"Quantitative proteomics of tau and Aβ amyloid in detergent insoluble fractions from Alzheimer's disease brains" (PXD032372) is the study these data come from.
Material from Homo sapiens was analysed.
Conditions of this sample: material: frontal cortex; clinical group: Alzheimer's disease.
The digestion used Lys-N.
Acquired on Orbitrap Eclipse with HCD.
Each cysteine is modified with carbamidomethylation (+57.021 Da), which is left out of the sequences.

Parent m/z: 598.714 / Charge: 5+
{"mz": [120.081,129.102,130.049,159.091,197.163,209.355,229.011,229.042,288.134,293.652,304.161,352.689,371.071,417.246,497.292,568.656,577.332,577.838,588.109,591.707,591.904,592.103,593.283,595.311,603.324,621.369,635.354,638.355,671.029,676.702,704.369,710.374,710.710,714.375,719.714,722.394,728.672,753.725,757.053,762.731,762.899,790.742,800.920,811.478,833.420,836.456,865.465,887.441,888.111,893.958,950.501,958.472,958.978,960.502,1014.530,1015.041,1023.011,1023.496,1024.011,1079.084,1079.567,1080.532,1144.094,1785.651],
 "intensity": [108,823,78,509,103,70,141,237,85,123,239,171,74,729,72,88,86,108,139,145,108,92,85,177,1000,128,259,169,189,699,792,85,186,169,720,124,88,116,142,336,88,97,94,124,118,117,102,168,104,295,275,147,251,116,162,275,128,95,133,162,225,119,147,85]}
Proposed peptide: KLADSLRLQQLFRDVEDEETWIRE, 90%
Mods: none; Calculated mass: 2988.5305 Da; Explained intensity: 51%; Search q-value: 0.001; Protein: Spectrin alpha chain, non-erythrocytic 1 (SPTAN1, Q13813); Residues: 779-802; Measured neutral mass: 2988.534 Da
Assignments:
* 120.081 = immonium F
* 130.049 = y(1)-18
* 159.091 = immonium W
* 288.134 = internal TW
* 293.652 = y(4)-17^2
* 304.161 = y(2)
* 352.689 = y(5)^2
* 417.246 = y(3)
* 577.332 = b(10)^2
* 577.838 = b(10)^2 13C
* 595.311 = parent-17^5
* 603.324 = y(4)
* 638.355 = b(16)^3
* 676.702 = b(17)^3
* 704.369 = y(5)
* 719.714 = b(18)^3
* 762.731 = b(19)^3
* 833.420 = y(6)
* 1014.530 = b(17)^2
* 1015.041 = b(17)^2 13C
* 1079.084 = b(18)^2